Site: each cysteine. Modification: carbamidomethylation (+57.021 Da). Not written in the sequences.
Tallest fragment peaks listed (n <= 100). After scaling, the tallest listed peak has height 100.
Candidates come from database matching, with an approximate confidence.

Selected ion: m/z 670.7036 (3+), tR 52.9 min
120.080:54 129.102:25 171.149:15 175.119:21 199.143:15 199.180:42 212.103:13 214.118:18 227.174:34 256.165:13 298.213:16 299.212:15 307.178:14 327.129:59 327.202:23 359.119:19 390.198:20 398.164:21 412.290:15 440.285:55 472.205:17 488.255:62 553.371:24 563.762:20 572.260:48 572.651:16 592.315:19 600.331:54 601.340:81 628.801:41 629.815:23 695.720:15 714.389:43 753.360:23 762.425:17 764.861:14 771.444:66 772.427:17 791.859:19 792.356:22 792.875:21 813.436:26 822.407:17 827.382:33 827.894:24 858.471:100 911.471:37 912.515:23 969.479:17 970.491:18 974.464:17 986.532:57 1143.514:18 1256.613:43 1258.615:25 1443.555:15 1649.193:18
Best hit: LLAAAIGADDIQSGLLNQAR
How sure: 99%
PTMs: none; Elemental formula: C86H148N26O29; Calculated mass: 2009.0906 Da; Error: -0.8 ppm; Explained intensity: 42%; Source protein: Probable exosome complex exonuclease RRP44 (dis-3, Q17632); Organism: Caenorhabditis elegans; Order not shown by the fragments: G7-D10, G14-L15, N17-A19
Annotation: 175.119 y1+; 199.180 a2+; 214.118 internal AAA; 227.174 b2+; 256.165 internal LAA; 298.213 b3+; 327.202 internal LAAA; 359.119 internal GADD; 412.290 a5+; 440.285 b5+; 472.205 internal DDIQ; 488.255 y4+; 553.371 b6+; 601.340 y5+; 771.444 y7+; 858.471 y8+; 911.471 b10+; 986.532 y9+

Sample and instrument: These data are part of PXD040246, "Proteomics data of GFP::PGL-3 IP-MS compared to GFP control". Sample origin: Caenorhabditis elegans. Experimental condition: material: embryos; treatment: heat stress (26 °C); extract: GFP-Trap immunoprecipitation. The digest was prepared with trypsin. Fragmentation: HCD; instrument: Orbitrap Exploris 480.